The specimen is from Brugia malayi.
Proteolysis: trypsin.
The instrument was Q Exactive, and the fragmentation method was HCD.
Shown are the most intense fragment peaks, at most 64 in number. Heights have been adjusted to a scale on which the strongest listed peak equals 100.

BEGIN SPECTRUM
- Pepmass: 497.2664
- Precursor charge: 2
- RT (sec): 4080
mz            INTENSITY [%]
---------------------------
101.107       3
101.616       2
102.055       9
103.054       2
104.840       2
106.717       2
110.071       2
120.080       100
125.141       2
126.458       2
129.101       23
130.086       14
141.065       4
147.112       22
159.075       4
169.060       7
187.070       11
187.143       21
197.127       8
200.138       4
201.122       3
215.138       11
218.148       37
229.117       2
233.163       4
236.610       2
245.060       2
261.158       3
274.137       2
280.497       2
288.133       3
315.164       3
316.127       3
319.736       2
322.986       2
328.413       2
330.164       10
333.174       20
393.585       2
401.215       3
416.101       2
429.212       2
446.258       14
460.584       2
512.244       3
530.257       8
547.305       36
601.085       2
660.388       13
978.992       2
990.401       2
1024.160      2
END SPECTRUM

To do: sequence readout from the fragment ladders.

Precursor: m/z 497.2664; charge: 2+; neutral mass: 992.518 Da.

Starting from water plus a proton (19.018), the y series reads from the C-terminus:
y1 147.112: +128.094 = K
y2 218.148: +71.036 = A
y3 333.174: +115.026 = D
y4 446.258: +113.084 = L/I
y5 547.305: +101.047 = T
y6 660.388: +113.083 = L/I
Mass difference, last y ion to MH+: 333.14 = a mass that would fit F + W

That gives <gap 333.14>LTLDAK; these steps do not settle the rest. Leu and Ile weigh the same, so both are written L.

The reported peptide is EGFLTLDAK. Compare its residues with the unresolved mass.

333.14 Da is EGF, whose residues add up to 333.132.
Total: 992.518 Da calculated, 992.518 Da from the precursor.

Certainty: high
Identified fragments: 147.112 (y1+) | 218.148 (y2+) | 333.174 (y3+) | 446.258 (y4+) | 547.305 (y5+) | 660.388 (y6+) | 187.070 (b2+) | 129.101 (y1-H2O+) | 130.086 (y1-NH3+) | 200.138 (y2-H2O+) | 201.122 (y2-NH3+) | 315.164 (y3-H2O+) | 169.060 (b2-H2O+) | 316.127 (b3-H2O+) | 429.212 (b4-H2O+) | 530.257 (b5-H2O+) | 102.055 (a1+) | 159.075 (a2+) | 187.143 (int LT-CO) | 197.127 (int LT-H2O) | 215.138 (int LT) | 229.117 (int LD) | 233.163 (int FL-CO) | 261.158 (int FL) | 330.164 (int TLD) | 101.107 (Imm-K) | 120.080 (Imm-F)